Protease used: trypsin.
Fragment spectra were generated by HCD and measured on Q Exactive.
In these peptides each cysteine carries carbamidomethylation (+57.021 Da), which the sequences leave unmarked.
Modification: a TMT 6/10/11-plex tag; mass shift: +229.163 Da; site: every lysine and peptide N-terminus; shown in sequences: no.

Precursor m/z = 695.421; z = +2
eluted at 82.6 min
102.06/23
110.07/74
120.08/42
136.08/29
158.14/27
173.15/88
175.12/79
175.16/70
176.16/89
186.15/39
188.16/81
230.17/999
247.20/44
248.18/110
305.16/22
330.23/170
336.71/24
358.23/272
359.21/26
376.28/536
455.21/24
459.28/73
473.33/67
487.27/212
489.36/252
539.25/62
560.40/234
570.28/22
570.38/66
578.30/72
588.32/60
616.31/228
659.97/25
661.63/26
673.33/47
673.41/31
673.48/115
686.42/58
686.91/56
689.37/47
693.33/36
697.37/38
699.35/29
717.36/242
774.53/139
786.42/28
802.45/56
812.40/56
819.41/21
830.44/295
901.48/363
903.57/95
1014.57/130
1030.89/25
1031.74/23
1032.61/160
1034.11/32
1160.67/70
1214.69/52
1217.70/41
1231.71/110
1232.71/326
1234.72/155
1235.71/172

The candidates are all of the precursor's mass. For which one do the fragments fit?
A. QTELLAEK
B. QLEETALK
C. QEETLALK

Best fit: C

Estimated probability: 0.99
Fragment matches:
376.28  y1
489.36  y2
560.40  y3
673.48  y4
774.53  y5
903.57  y6
1032.61  y7
358.23  b1
487.27  b2
616.31  b3
717.36  b4
830.44  b5
901.48  b6
1014.57  b7
699.35  b4-18
330.23  a1
459.28  a2
588.32  a3
689.37  a4
802.45  a5
686.42  p-18^2+
686.91  p-17^2+
102.06  imm(E)
230.17  whole tag